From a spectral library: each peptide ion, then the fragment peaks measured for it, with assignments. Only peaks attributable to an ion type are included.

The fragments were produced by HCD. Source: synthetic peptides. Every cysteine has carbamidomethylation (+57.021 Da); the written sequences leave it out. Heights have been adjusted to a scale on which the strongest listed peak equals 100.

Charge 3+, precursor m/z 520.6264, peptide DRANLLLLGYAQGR
136.076 = 11 (Imm-Y)
175.119 = 4 (y1)
193.097 = 4 (int. GY-CO)
199.180 = 4 (int. LL-CO)
221.092 = 2 (int. GY)
227.176 = 3 (int. LL)
232.140 = 4 (y2)
285.653 = 2 (b5++)
297.653 = 3 (y5++)
342.195 = 6 (b6++)
343.172 = 2 (b3)
360.199 = 9 (y3)
382.706 = 2 (y7++)
398.738 = 2 (b7++)
414.208 = 2 (y4-NH3)
431.236 = 22 (y4)
457.215 = 8 (b4)
542.305 = 7 (a5)
570.299 = 42 (b5)
594.299 = 24 (y5)
634.290 = 2 (y6-NH3)
651.321 = 100 (y6)
655.389 = 8 (a6)
683.384 = 59 (b6)
764.405 = 33 (y7)
768.473 = 13 (a7)
796.468 = 61 (b7)
877.489 = 15 (y8)
909.551 = 3 (b8)
966.573 = 7 (b9)
Confidence: 99%

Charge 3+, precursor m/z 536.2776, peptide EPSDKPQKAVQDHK
110.071 = 25 (Imm-H)
129.102 = 100 (y1-H2O)
130.086 = 12 (y1-NH3)
147.113 = 15 (y1)
209.092 = 51 (b2-H2O)
226.118 = 34 (int. PQ)
253.094 = 7 (int. DH)
266.161 = 31 (y2-H2O)
284.172 = 52 (y2)
354.214 = 19 (int. KPQ)
399.201 = 10 (y3)
411.150 = 11 (b4-H2O)
482.247 = 14 (b9-H2O++)
509.247 = 14 (y4-H2O)
510.235 = 9 (y4-NH3)
516.783 = 12 (y9-H2O++)
525.788 = 24 (y9++)
527.256 = 15 (y4)
589.837 = 14 (y10++)
608.318 = 13 (y5-H2O)
626.324 = 30 (y5)
653.322 = 13 (b12-H2O++)
679.354 = 17 (y6-H2O)
681.859 = 8 (y12-H2O++)
690.865 = 20 (y12++)
697.362 = 40 (y6)
764.359 = 9 (b7-H2O)
825.457 = 15 (y7)
1050.564 = 12 (y9)
Confidence: 99%

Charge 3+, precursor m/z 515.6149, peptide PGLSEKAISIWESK
129.102 = 100 (y1-H2O)
130.086 = 25 (y1-NH3)
147.113 = 45 (y1)
155.081 = 28 (b2)
159.092 = 27 (Imm-W)
216.135 = 11 (y2-H2O)
234.145 = 43 (y2)
268.165 = 11 (b3)
345.177 = 17 (y3-H2O)
363.186 = 12 (y3)
549.267 = 30 (y4)
665.361 = 12 (b7-H2O)
749.385 = 30 (y6)
862.464 = 11 (y7)
933.506 = 10 (y8)
Confidence: 99%